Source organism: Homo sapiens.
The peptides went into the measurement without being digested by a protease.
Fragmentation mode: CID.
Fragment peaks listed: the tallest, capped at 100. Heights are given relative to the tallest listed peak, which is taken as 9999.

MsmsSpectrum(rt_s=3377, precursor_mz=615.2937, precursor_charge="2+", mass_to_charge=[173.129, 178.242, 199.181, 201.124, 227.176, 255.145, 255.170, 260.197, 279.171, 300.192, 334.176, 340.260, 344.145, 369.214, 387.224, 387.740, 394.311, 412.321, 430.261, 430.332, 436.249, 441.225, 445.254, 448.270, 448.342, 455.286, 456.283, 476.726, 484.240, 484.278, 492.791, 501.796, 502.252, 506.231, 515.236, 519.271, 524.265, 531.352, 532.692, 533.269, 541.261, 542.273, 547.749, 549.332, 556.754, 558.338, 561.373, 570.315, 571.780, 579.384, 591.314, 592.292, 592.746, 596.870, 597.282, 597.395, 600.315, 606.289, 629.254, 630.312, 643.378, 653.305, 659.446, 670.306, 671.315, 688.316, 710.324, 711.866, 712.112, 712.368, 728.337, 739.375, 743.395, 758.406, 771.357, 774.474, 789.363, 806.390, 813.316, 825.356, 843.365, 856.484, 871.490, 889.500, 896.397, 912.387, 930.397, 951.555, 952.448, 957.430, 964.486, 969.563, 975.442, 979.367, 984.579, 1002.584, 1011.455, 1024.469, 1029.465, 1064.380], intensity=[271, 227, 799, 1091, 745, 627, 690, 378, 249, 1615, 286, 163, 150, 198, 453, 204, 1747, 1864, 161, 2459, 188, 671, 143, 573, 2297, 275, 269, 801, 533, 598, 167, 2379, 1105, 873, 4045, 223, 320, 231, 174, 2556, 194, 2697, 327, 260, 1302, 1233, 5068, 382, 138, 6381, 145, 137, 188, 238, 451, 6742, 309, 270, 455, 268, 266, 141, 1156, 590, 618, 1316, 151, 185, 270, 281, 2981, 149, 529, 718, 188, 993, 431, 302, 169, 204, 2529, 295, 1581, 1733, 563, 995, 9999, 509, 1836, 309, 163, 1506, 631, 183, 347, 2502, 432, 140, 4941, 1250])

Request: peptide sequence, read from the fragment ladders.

Neutral mass 1228.573 Da (precursor m/z 615.2937, 2+).

The y ladder begins at 19.018 (water plus a proton) and is read from the C-terminus:
y2 255.145: +236.127 = a gap that could be H + V
y3 441.225: +186.080 = W
y4 542.273: +101.048 = T
y5 671.315: +129.042 = E
y6 728.337: +57.022 = G
y7 843.365: +115.028 = D
y8 930.397: +87.032 = S
y9 1029.465: +99.068 = V
MH+ exceeds the last y ion by 200.12, corresponding to a gap that could be L/I + S, or T + V

b series, read from the N-terminus, starting from a proton (1.007):
b2 201.124: +200.117 = a gap that could be L/I + S, or T + V
b3 300.192: +99.068 = V
b4 387.224: +87.032 = S
b5 502.252: +115.028 = D
b? 688.316: +186.064 = a gap that could be W, or A + D, or E + G
b? 789.363: +101.047 = T
b? 975.442: +186.079 = W
The gap from the last b ion to the whole peptide (MH+, less water) is 236.13, which corresponds to a gap that could be H + V

Combined: <gap 200.117>VSDGETW<gap 236.127>. These steps give only the mass of each gap.

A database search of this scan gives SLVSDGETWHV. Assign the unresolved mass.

200.117 Da is SL, whose residues add up to 200.116.
236.127 Da is HV, whose residues add up to 236.127.
Its calculated mass is 1228.572 Da, and the precursor gives 1228.573.

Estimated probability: 99%
Peak annotations: 255.145 y2 | 441.225 y3 | 542.273 y4 | 671.315 y5 | 728.337 y6 | 843.365 y7 | 930.397 y8 | 1029.465 y9 | 515.236 y9^2+ | 571.780 y10^2+ | 201.124 b2 | 300.192 b3 | 387.224 b4 | 502.252 b5 | 688.316 b7 | 789.363 b8 | 975.442 b9 | 556.754 b10^2+ | 524.265 y4-H2O | 653.305 y5-H2O | 710.324 y6-H2O | 825.356 y7-H2O | 912.387 y8-H2O | 1011.455 y9-H2O | 506.231 y9-H2O^2+ | 369.214 b4-H2O | 484.240 b5-H2O | 541.261 b6-H2O | 670.306 b7-H2O | 771.357 b8-H2O | 957.430 b9-H2O | 547.749 b10-H2O^2+ | 173.129 a2 | 606.289 prec-H2O^2+
Looks chimeric with: LLIDDKGTIKL, 2+, precursor 614.88. Ions: 227.176 b2 | 260.197 y2 | 340.260 b3 | 455.286 b4 | 531.352 y5 | 570.315 b5 | 659.446 y6 | 774.474 y7 | 856.484 b8 | 889.500 y8 | 969.563 b9 | 1002.584 y9